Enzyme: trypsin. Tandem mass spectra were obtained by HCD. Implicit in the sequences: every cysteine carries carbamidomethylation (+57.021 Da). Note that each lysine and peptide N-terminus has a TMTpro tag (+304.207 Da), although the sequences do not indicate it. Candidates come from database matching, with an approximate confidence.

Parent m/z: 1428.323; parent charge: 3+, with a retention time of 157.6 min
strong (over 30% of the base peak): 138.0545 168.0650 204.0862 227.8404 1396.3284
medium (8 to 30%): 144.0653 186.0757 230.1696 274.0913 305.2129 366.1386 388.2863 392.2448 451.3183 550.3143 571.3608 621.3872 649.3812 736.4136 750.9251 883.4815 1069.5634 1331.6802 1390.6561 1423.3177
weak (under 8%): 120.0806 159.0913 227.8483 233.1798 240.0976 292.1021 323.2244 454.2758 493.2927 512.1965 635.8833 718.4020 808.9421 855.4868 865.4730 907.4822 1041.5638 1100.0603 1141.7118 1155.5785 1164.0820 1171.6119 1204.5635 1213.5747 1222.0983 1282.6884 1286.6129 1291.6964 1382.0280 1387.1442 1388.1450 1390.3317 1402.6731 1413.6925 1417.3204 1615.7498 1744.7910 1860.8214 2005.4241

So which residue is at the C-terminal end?
Lysine, i.e. K.

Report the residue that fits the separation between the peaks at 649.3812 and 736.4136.
Measured gap 87.0324 versus residue mass 87.0320: a match to serine (S).

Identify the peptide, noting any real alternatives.
1. STGVSFWTQDSDENEQEQQS[Phospho]DTEEGSNKK, 0.90
2. STGVSFWTQDSDENEQEQQSDT[Phospho]EEGSNKK, 0.10

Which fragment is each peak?
120.0806 imm F | 159.0913 imm W | 305.2129 tag ion | 392.2448 b1 | 451.3183 y1 | 493.2927 b2 | 550.3143 b3 | 571.3608 y5++ | 621.3872 a4 | 635.8833 y6++ | 649.3812 b4 | 718.4020 b5-H2O | 736.4136 b5 | 750.9251 y8++ | 855.4868 a6 | 865.4730 b6-H2O | 883.4815 b6 | 1041.5638 a7 | 1069.5634 b7 | 1141.7118 y5 | 1164.0820 y15-H3PO4++ | 1204.5635 y15-NH3++ | 1413.6925 b10 | 1615.7498 b12 | 1744.7910 b13

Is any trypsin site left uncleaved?
n = 1; after K28.

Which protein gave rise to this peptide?
Protein phosphatase 1 regulatory subunit 12A (PPP1R12A, O14974), residues 852 to 880.

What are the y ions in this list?
y1, y5, y6 and y8.

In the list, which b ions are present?
b1, b2, b3, b4, b5, b6, b7, b10, b12 and b13.